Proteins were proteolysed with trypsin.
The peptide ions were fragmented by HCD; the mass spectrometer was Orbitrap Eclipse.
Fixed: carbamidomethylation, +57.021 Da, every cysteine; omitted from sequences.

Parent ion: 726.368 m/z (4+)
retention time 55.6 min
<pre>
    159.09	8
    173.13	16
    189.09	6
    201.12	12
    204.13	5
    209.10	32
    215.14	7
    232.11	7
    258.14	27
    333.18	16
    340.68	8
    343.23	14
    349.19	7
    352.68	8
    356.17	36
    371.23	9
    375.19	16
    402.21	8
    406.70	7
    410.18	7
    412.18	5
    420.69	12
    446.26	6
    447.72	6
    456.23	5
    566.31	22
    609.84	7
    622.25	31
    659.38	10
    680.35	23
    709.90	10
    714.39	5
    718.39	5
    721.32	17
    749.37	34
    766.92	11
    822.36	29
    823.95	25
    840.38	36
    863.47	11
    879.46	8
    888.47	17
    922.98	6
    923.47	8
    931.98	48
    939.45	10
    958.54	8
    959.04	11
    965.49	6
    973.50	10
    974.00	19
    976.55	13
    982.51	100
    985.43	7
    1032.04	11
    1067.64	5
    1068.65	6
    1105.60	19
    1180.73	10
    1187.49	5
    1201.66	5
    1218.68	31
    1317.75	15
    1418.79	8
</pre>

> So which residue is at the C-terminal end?
K, that is, lysine.

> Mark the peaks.
982.51 y17++
931.98 y16++
840.38 b7
356.17 b3
209.10 b2
1218.68 y10
822.36 b7-H2O
258.14 y2-H2O
823.95 y14++
680.35 b6
566.31 b5
974.00 y17-NH3++
1105.60 y9
888.47 y15++
333.18 y3
173.13 VT-CO internal
1317.75 y11
976.55 y8
420.69 b7++
201.12 VT internal
766.92 y13++
1032.04 y18++
863.47 y7
973.50 y17-H2O++
939.45 b8
659.38 y11++
709.90 y12++
1418.79 y12
923.47 y16-NH3++
958.54 y8-H2O
879.46 y15-H2O++
340.68 b6++
609.84 y10++
189.09 TS internal
922.98 y16-H2O++
446.26 y4
1201.66 y10-NH3
412.18 b7-NH3++

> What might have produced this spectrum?
AHFPINCVTSENNTVIEIRNFLGEK [0.99]

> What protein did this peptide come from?
Large ribosomal subunit protein uL6 (RpL9, P50882), residues 95 to 119.